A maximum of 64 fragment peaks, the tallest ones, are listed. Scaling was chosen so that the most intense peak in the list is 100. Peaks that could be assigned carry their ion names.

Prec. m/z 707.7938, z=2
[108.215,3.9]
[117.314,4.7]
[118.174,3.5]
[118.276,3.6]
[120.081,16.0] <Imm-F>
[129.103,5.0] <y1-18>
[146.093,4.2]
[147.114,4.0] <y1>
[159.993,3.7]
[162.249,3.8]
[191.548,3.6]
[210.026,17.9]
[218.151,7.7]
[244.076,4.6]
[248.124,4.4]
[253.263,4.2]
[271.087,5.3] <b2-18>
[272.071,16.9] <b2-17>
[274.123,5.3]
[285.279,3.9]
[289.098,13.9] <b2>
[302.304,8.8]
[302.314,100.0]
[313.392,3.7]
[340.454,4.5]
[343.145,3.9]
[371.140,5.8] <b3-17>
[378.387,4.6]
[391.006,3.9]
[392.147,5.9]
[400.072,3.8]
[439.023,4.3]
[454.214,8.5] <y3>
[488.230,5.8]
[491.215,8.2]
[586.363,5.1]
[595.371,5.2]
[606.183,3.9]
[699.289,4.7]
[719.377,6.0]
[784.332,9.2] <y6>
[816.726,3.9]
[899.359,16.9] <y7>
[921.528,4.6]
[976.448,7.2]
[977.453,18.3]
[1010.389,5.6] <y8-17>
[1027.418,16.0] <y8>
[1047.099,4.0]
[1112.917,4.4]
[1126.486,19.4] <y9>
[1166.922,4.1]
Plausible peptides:
1. QC[+57.0215]VQDSDQC[+57.0215]FK, almost certain
Mods: carbamidomethylation on C2 and carbamidomethylation on C9
Molecular formula: C56H87N17O22S2
Monoisotopic mass: 1413.5653 Da
Precursor mass error: +5.5 ppm
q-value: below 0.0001
Order taken from the database: Q1-C2, S6-Q8, C9-F10

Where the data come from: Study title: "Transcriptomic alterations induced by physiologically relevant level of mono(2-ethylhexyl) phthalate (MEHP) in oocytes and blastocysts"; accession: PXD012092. Material from Bos taurus was analysed. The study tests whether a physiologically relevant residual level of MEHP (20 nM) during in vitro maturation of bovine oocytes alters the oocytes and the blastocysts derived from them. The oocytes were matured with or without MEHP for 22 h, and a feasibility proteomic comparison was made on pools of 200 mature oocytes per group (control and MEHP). The sample: material: in vitro matured oocytes (pool of 200). Digestion enzyme: trypsin. Acquired on Q Exactive.